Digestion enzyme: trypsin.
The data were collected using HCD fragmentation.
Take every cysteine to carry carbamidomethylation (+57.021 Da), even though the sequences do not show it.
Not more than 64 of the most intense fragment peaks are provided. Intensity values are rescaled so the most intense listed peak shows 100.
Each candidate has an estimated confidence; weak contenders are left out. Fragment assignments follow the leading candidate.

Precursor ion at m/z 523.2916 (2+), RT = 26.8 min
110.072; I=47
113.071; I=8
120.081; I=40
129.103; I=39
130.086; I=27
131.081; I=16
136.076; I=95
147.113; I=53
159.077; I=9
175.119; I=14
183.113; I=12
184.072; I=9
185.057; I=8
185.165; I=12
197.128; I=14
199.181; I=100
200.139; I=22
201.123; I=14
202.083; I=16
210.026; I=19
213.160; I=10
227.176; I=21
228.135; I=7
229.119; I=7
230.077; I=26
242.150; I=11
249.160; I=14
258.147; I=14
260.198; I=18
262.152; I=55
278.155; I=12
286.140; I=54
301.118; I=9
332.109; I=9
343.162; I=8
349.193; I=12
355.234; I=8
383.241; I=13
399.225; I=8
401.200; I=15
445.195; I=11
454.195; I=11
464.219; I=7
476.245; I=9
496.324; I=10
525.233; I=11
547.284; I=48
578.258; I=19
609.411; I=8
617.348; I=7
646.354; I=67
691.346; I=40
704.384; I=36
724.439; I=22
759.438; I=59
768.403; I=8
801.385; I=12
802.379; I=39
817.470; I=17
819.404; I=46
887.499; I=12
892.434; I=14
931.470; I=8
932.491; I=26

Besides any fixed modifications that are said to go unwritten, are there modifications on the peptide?
None.

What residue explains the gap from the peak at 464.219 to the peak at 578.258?
Delta = 114.039; match: asparagine (N) (residue mass 114.043).

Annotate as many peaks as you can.
y1-H2O 129.103; y1-NH3 130.086; y1 147.113; a2 199.181; b2 227.176; y2 278.155; NDA internal 301.118; IND internal 343.162; y3 349.193; b3 355.234; y7-H2O++ 401.200; y4 464.219; y5 578.258; y6 691.346; y7-H2O 801.385; y7-NH3 802.379; y7 819.404; y8 932.491

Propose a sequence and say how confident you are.
LLQINDAMK
Conf.: very high
Apparently also in the isolation window: DGIIVAVDSR (2+), giving y1 175.119; y2 262.152; b3 286.140; b4 399.225; y4 476.245; y5 547.284; y6 646.354; y7 759.438